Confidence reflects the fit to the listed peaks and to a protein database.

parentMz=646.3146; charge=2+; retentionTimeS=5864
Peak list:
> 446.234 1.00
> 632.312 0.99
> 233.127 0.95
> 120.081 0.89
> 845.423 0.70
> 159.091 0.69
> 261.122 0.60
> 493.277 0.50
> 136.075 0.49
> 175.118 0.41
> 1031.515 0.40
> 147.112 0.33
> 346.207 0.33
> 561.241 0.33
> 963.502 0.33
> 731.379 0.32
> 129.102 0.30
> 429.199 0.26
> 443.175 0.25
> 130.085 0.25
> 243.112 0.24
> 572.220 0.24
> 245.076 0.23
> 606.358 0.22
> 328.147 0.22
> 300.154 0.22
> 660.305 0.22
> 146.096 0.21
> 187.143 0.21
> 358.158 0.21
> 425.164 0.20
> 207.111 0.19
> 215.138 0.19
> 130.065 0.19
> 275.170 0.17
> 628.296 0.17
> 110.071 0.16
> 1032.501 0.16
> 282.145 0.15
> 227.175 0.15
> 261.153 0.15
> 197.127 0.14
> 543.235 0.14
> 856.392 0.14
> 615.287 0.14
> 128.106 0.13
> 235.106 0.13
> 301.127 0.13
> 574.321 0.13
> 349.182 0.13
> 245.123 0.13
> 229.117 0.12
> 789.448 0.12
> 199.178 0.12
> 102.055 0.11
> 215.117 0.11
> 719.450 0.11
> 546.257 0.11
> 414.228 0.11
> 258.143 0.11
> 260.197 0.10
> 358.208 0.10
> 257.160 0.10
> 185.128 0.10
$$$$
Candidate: (+26.02)-FSWNVWPSSR
Estimated probability: 0.85
PTMs: an acetaldehyde adduct on the N-terminus
Matched intensity: 48%
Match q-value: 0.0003
Observed mass: 1290.615 Da
Residues the ladder does not order: F1-S2
Identified fragments:
imm F	120.081
a1	146.096
imm W	159.091
y1	175.118
a2	233.127
b2-H2O	243.112
y2-NH3	245.123
b2	261.122
int(WN)	301.127
y3	349.182
y4	446.234
b4-H2O	543.235
b4	561.241
y5-NH3	615.287
y5	632.312
b5	660.305
y6	731.379
y7	845.423

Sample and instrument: The sample was sourced from Mus musculus. Recorded for this sample: strain: C57BL/6; material: jejunum enterocytes. The digesting enzyme was trypsin. Fragment ions were generated by HCD.